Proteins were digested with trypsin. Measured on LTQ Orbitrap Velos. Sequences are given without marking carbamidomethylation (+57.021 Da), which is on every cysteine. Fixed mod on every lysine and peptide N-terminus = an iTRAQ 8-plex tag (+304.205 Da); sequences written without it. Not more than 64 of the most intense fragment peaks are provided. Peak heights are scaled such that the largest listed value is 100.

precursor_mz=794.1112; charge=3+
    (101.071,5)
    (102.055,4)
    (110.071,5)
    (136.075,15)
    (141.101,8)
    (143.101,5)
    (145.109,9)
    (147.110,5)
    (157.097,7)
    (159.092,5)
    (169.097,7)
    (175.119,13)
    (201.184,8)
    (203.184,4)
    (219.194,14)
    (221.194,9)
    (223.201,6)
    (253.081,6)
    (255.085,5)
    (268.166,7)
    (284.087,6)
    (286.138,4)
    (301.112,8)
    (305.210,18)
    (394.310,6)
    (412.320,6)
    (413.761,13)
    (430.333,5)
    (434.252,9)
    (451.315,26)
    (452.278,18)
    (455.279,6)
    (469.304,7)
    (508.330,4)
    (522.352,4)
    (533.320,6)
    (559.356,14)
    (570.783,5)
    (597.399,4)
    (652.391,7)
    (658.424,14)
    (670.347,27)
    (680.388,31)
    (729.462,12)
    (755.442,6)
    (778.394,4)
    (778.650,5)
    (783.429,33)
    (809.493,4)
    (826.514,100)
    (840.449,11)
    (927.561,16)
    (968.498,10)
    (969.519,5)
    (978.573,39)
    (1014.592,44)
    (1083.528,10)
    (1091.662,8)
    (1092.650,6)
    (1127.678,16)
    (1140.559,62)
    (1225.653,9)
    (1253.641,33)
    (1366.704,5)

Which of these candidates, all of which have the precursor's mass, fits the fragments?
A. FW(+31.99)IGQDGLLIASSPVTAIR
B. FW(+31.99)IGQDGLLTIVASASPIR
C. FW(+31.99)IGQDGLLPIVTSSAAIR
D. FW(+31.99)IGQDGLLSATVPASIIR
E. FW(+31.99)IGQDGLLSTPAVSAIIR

Candidate E: FW(+31.99)IGQDGLLSTPAVSAIIR. Ion matches (b and y): 13 for A, 12 for B, 12 for C, 14 for D and 18 for E.

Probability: 0.90
Identified fragments: 101.071 is imm Q, 141.101 is int. PA-CO, 159.092 is imm W, 169.097 is int. PA, 175.119 is y1, 268.166 is int. PAV, 286.138 is int. DGL, 301.112 is int. GQD, 305.210 is tag ion, 413.761 is y8^2, 452.278 is b1, 455.279 is y9-H2O^2, 559.356 is y5, 658.424 is y6, 670.347 is b2, 729.462 is y7, 755.442 is a3, 783.429 is b3, 809.493 is y8-NH3, 826.514 is y8, 840.449 is b4, 927.561 is y9, 968.498 is b5, 1014.592 is y10, 1083.528 is b6, 1127.678 is y11, 1140.559 is b7, 1225.653 is a8, 1253.641 is b8, 1366.704 is b9